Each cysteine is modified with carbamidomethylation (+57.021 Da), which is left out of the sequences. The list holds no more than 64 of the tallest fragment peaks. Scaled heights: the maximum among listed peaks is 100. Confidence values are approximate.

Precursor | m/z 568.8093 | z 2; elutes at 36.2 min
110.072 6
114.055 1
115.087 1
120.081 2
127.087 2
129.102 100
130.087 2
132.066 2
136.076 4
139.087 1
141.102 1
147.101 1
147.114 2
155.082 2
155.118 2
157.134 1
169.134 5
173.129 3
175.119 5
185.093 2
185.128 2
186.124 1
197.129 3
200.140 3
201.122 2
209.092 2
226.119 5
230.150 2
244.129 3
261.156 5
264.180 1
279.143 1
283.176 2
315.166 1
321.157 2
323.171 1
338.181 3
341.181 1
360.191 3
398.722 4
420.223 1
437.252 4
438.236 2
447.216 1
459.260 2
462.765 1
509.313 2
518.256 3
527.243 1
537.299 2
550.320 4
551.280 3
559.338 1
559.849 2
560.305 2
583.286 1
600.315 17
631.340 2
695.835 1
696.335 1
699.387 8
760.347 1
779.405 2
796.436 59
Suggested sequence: (pyro)-QTKPVYVYR, 99%
Precursor mass error: +1.3 ppm | Intensity explained: 40% | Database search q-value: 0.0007 | From protein: Transcriptional regulator ATRX (ATRX, P46100) | Species: Homo sapiens | Observed mass: 1135.604 Da | Order taken from the database: Q1-T2
Labelled peaks: 136.076 -> Imm-Y | 175.119 -> y1 | 185.093 -> a2 | 321.157 -> y2-NH3 | 323.171 -> b3-H2O | 338.181 -> y2 | 341.181 -> b3 | 360.191 -> internal PVY | 398.722 -> y6^2 | 420.223 -> b4-H2O | 437.252 -> y3 | 438.236 -> b4 | 459.260 -> internal PVYV | 462.765 -> y7^2 | 509.313 -> a5 | 537.299 -> b5 | 583.286 -> y4-NH3 | 600.315 -> y4 | 699.387 -> y5 | 779.405 -> y6-NH3 | 796.436 -> y6

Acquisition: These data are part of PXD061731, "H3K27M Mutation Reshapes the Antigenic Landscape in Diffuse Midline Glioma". Organism of origin: Homo sapiens. Sample details: strain: BT245; material: cells; genotype: H3K27M knockout (mutant H3F3A allele disrupted); health: diffuse midline glioma, H3K27-altered; treatment: untreated; medium: tumour stem medium; extract: HLA class I immunoprecipitation (W6/32). Note that the peptides were measured with no protease digestion. The measurements used Orbitrap Exploris 480 as the mass spectrometer and HCD for fragmentation.